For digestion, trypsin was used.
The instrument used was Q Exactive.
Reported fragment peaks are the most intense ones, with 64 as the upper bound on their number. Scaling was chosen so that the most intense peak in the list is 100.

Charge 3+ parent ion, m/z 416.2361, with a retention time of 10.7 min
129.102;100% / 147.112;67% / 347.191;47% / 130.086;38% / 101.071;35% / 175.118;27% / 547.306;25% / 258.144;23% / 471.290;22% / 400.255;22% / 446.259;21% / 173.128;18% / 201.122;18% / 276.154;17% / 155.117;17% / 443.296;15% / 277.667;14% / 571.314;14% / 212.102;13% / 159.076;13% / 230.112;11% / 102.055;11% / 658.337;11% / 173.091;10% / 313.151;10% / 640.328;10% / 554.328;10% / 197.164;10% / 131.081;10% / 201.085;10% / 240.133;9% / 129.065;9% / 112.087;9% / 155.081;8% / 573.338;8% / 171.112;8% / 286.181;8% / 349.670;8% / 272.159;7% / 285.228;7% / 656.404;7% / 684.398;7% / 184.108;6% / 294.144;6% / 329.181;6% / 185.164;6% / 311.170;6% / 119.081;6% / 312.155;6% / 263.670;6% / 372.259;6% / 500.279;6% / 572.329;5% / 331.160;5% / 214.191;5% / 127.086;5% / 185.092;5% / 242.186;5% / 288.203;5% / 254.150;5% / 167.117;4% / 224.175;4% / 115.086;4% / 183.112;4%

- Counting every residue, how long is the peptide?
  Number of residues: 12.

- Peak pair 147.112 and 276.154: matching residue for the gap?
  The gap is 129.042, which matches glutamate (E), residue mass 129.043.

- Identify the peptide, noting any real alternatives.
  KISAATQTVAEK
Assignment confidence: 99%

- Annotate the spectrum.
  * 129.102 = y1-H2O
* 147.112 = y1
* 347.191 = y3
* 130.086 = y1-NH3
* 101.071 = immonium Q
* 547.306 = y5
* 258.144 = y2-H2O
* 471.290 = b5
* 400.255 = b4
* 446.259 = y4
* 276.154 = y2
* 443.296 = a5
* 277.667 = b6-H2O²⁺
* 212.102 = internal-SAA-H2O
* 230.112 = internal-SAA
* 102.055 = immonium E
* 658.337 = y6-NH3
* 313.151 = internal-TQT-H2O
* 554.328 = b6-H2O
* 272.159 = internal-ISA
* 329.181 = y3-H2O
* 372.259 = a4
* 331.160 = internal-TQT
* 214.191 = a2
* 242.186 = b2
* 254.150 = internal-ISA-H2O
* 224.175 = b2-H2O

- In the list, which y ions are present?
  y1, y2, y3, y4 and y5.

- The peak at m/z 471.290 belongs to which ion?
  The peak at m/z 471.290 is assigned to b5, which represents the first 5 residues (KISAA), charge 1+.

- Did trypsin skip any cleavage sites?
  1 left uncut: after K1.